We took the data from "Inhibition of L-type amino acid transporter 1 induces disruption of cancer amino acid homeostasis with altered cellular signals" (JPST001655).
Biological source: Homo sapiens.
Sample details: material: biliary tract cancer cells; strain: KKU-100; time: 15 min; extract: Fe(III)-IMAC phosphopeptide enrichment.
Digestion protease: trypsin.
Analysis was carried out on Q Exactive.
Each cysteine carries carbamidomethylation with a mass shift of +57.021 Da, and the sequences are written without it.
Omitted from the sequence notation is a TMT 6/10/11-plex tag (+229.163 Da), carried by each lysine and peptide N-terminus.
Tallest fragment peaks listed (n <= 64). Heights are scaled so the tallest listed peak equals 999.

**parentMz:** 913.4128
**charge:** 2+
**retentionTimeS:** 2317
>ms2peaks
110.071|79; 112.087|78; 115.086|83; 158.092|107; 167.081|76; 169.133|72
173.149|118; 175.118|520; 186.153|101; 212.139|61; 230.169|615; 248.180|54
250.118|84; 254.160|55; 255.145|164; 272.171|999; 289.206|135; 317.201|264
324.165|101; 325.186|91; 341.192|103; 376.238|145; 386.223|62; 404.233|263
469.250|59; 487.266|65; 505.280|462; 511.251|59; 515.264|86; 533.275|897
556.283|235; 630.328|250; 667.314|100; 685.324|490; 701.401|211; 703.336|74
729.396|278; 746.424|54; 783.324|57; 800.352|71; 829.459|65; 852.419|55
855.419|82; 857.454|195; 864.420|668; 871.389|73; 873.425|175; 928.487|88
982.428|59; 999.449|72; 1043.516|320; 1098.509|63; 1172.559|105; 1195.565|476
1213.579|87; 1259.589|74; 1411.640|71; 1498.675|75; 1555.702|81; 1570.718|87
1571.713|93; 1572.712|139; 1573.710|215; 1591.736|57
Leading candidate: SSEPVQADESQS(ph)PR (0.99)
PTMs: phosphorylation on S12
Mass error: +0.9 ppm
Bond coverage: 12 of 13
Protein match: Tight junction protein ZO-3 (TJP3, O95049)
Taxon: Homo sapiens
Neutral mass: 1824.811 Da
Order taken from the database: Q11-S12
Fragment matches: y1 at 175.118 | y2 at 272.171 | b1 at 317.201 | b2 at 404.233 | b3 at 533.275 | b4 at 630.328 | b5 at 729.396 | b6 at 857.454 | b7 at 928.487 | b8 at 1043.516 | b9 at 1172.559 | b10 at 1259.589 | y1-NH3 at 158.092 | y2-H2O at 254.160 | y2-NH3 at 255.145 | y3-H3PO4 at 341.192 | y4-H3PO4 at 469.250 | y5-H3PO4 at 556.283 | y6-H3PO4 at 685.324 | y7-H3PO4 at 800.352 | y8-H3PO4 at 871.389 | y9-H3PO4 at 999.449 | y10-H3PO4 at 1098.509 | y11-H3PO4 at 1195.565 | y13-H3PO4 at 1411.640 | b2-H2O at 386.223 | b3-H2O at 515.264 | a1 at 289.206 | a2 at 376.238 | a3 at 505.280 | a5 at 701.401 | a6 at 829.459 | precursor-H3PO4(2+) at 864.420 | internal-PVQ at 325.186 | internal-PVQAD at 511.251 | imm(R-NH3) at 112.087 | whole tag at 230.169